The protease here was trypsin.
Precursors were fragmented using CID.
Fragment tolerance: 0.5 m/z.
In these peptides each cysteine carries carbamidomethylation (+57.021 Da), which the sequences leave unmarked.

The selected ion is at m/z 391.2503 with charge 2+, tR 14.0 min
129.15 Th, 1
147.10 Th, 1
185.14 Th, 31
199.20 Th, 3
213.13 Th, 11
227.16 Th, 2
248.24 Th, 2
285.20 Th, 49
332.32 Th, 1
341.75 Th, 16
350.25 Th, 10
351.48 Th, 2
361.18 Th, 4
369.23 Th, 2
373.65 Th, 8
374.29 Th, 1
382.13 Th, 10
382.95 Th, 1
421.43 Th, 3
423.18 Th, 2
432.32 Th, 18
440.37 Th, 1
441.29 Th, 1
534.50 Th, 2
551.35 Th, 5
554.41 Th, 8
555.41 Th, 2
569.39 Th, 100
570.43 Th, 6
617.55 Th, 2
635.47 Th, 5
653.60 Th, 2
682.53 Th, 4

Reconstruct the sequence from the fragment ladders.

Given a precursor m/z of 391.2503 and a charge of 2+, the neutral mass equals 780.486 Da.

For the y series, read from the C-terminus and start from water plus a proton (19.018):
y2 248.24: +229.22 = a gap that could be D + N, or K/Q + T
y3 361.18: +112.94 = L/I
y4 432.32: +71.14 = A
y5 569.39: +137.07 = H
y6 682.53: +113.14 = L/I
Interval from the last y ion to the full peptide (MH+): 98.96 = V

b series, N-terminal end first, starting from the mass of a proton (1.007):
b2 213.13: +212.12 = a gap that could be D + P, or L/I + V
b3 350.25: +137.12 = H
b4 421.43: +71.18 = A
b5 534.50: +113.07 = L/I
b6 635.47: +100.97 = T
From: last b ion; to: whole peptide (MH+ - H2O); difference: 128.01 = K/Q

Answer: the peptide is VIHALTK, with calculated mass 780.486 Da. These steps cannot tell L from I or K from Q.

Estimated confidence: secure, 99%
Peak annotations:
185.14,a2+
213.13,b2+
248.24,y2+
285.20,y5++
341.75,y6++
350.25,b3+
361.18,y3+
382.13,p-H2O++
421.43,b4+
432.32,y4+
534.50,b5+
551.35,y5-H2O+
569.39,y5+
570.43,y5+ M+1
635.47,b6+
682.53,y6+